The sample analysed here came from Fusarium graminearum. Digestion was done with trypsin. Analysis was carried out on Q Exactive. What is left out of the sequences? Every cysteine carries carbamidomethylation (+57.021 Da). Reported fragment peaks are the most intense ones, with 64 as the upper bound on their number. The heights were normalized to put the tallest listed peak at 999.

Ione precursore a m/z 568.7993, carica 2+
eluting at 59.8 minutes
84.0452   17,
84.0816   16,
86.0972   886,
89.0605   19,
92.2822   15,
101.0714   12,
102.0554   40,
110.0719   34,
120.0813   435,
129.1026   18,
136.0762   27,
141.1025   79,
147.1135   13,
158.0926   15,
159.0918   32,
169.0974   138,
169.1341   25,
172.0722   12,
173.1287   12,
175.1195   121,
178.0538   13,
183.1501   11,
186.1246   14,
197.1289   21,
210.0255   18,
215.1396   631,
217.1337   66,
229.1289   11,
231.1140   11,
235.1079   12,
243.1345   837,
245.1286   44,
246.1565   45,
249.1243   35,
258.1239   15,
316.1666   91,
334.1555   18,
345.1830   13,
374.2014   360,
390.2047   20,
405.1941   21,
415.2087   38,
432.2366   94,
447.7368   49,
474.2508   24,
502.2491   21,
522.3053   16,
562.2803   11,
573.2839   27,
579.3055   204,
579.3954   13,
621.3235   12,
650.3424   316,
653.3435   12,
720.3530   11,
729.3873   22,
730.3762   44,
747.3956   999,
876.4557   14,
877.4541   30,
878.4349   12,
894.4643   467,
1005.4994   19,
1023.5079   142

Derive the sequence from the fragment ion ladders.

The precursor ion (m/z 568.7993, charge 2+) has a neutral mass of 1135.584 Da.

Beginning at water plus a proton (19.018), read the y ions from the C-terminus:
y1 175.1195: +156.1017 = R
y2 246.1565: +71.0370 = A
y3 432.2366: +186.0801 = W
y4 579.3055: +147.0689 = F
y5 650.3424: +71.0369 = A
y6 747.3956: +97.0532 = P
y7 894.4643: +147.0687 = F
y8 1023.5079: +129.0436 = E
From the last y ion to the intact peptide (MH+): 113.08 = L/I

b ladder, starting at 1.007 for a proton, read from the N-terminus:
b2 243.1345: +242.1272 = tentatively E + L/I, or K + N, order unknown
b3 390.2047: +147.0702 = F

matched_peptide = IEFPAFWAR; calculated_mass = 1135.581 Da. The steps do not tell L from I, so the letters chosen there are not shown by the ladders.

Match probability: 0.99
Assignments:
84.05 → immonium E-18
86.10 → immonium L/I
102.06 → immonium E
120.08 → immonium F
141.10 → internal PA-28
158.09 → y1-17
159.09 → immonium W
169.10 → internal PA
175.12 → y1
215.14 → a2
217.13 → internal FP-28
229.13 → y2-17
243.13 → b2
245.13 → internal FP
246.16 → y2
258.12 → internal WA
316.17 → internal FPA
334.16 → internal FW
374.20 → y6^2
390.20 → b3
405.19 → internal AFW
415.21 → y3-17
432.24 → y3
447.74 → y7^2
502.25 → internal PAFW
562.28 → y4-17
573.28 → internal PAFWA
579.31 → y4
650.34 → y5
730.38 → y6-17
747.40 → y6
894.46 → y7
1005.50 → y8-18
1023.51 → y8